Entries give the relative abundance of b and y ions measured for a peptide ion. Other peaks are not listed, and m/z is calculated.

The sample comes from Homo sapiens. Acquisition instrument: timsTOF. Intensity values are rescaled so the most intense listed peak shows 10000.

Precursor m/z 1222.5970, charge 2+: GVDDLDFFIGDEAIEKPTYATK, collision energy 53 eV
319.198 7930 (y3)
482.261 3513 (y4)
500.235 5317 (b5)
615.262 5586 (b6)
680.361 9819 (y6)
762.330 2343 (b7)
808.456 8647 (y7)
909.399 7476 (b8)
937.499 4504 (y8)
1022.483 10000 (b9)
1050.583 3784 (y9)
1121.620 6216 (y10)
1194.531 5854 (b11)
1250.663 2612 (y11)
1365.690 5137 (y12)
1422.711 4143 (y13)
1535.795 4324 (y14)
1682.864 5493 (y15)

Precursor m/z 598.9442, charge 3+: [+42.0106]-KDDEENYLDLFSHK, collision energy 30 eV
387.151 4902 (b6(2+))
401.167 3579 (b3)
430.237 5195 (y7(2+))
468.683 8921 (b7(2+))
518.272 4265 (y4)
525.225 7695 (b8(2+))
631.356 10000 (y5)
659.252 3970 (b5)
746.383 6030 (y6)
755.346 4707 (y12(2+))
773.295 2744 (b6)
859.467 1127 (y7)
936.358 4216 (b7)
1022.531 2844 (y8)

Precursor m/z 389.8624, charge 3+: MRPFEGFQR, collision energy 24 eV
303.178 3755 (y2)
440.719 3870 (y7(2+))
450.246 3218 (y3)
507.267 5786 (y4)
518.770 10000 (y8(2+))
532.270 1342 (b4)
661.313 3372 (b5)
880.431 3909 (y7)

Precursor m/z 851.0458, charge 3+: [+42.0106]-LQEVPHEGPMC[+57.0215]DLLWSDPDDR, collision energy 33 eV
290.146 5830 (y2)
413.203 9404 (b3)
445.686 8477 (y7(2+))
502.226 3311 (y4)
502.228 5762 (y8(2+))
512.271 1589 (b4)
617.253 8809 (y5)
696.298 2583 (y11(2+))
704.285 4636 (y6)
718.303 4106 (b12(2+))
774.845 7285 (b13(2+))
831.387 8545 (b14(2+))
890.364 7021 (y7)
924.426 6357 (b15(2+))
932.447 2981 (b8)
967.942 10000 (b16(2+))
1003.448 4106 (y8)
1020.433 2583 (y17(2+))
1025.456 3445 (b17(2+))
1073.982 5562 (b18(2+))
1134.488 3577 (y19(2+))
1231.559 3577 (y10)
1391.590 4106 (y11)

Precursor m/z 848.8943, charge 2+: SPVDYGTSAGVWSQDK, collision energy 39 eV
284.160 5444 (b3)
399.187 10000 (b4)
477.230 5737 (y4)
562.251 4792 (b5)
619.272 5444 (b6)
663.310 3433 (y5)
720.320 5029 (b7)
762.378 3845 (y6)
807.352 1835 (b8)
819.400 1479 (y7)
890.437 4792 (y8)
977.469 2367 (y9)
1034.479 2426 (b11)
1078.516 3196 (y10)
1135.538 3550 (y11)
1298.601 3076 (y12)
1413.628 3550 (y13)
1435.649 3372 (b14)
1512.697 7930 (y14)

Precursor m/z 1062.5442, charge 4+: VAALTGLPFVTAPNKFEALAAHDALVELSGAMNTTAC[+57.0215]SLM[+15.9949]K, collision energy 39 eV
407.232 10000 (y3)
456.282 2791 (b5)
494.264 2250 (y4)
513.303 1417 (b6)
521.239 1875 (y9(2+))
586.759 8916 (y10(2+))
622.278 6748 (y11(2+))
626.387 3374 (b7)
650.788 1166 (y12(2+))
654.295 2333 (y5)
725.332 1625 (y6)
750.846 1708 (y14(2+))
826.380 1583 (y7)
864.902 5791 (y16(2+))
927.427 3208 (y8)
1041.470 1333 (y9)
1110.612 3125 (b22(2+))
1172.511 2500 (y10)
1243.548 1375 (y11)
1300.569 4041 (y12)
1374.242 3833 (b27(2+))
1500.686 5083 (y14)
1502.811 2500 (b30(2+))